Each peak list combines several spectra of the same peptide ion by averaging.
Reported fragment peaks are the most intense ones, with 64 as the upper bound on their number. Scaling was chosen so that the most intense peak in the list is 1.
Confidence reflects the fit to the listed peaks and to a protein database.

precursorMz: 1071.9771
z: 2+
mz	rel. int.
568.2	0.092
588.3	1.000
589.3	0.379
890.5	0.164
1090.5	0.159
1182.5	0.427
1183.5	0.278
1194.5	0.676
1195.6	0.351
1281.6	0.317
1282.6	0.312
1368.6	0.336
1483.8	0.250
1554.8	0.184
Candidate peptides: {"AQAAC(cam)SADSSSPSSGPGAGQPPR": "60%"}
Matched peaks: y13 at 1194.5 | y14 at 1281.6 | y15 at 1368.6 | y16 at 1483.8 | y17 at 1554.8 | y12-NH3 at 1090.5 | y13 isotope at 1195.6 | y14 isotope at 1282.6

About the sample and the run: Organism(s): Zea mays. Peptide fragmentation: HCD. Low-resolution MS/MS; allow 0.5 m/z on fragment masses.